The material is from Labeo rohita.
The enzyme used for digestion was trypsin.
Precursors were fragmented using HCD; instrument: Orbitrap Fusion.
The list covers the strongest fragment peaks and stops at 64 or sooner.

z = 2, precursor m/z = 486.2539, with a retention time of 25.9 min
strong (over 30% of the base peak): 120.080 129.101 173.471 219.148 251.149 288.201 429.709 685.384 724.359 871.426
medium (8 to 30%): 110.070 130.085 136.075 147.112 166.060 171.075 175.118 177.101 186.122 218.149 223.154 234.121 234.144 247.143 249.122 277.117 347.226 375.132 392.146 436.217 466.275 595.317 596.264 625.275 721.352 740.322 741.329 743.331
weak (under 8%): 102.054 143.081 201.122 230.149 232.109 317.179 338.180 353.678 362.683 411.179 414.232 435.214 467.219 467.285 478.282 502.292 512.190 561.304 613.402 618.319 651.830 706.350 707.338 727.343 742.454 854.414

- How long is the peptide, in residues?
  Peptide length = 8 residues.

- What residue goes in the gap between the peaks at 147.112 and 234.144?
  Peak-to-peak difference 87.032; matches serine (S), residue mass 87.032.

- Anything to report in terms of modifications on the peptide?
  Yes, it carries carbamidomethylation on C3.

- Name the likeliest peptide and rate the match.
  LHC(+57.02)VDLSK (95%)

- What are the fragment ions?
  110.070 = imm(H); 129.101 = y_1-H2O; 130.085 = y_1-NH3; 147.112 = y_1; 223.154 = a_2; 234.144 = y_2; 251.149 = b_2; 347.226 = y_3; 411.179 = b_3; 429.709 = y_7²⁺; 625.275 = b_5; 721.352 = y_6
Another precursor seems to contribute: VFEEYRK (2+, m/z 485.75): 247.143 = b_2; 466.275 = y_3; 595.317 = y_4; 724.359 = y_5; 871.426 = y_6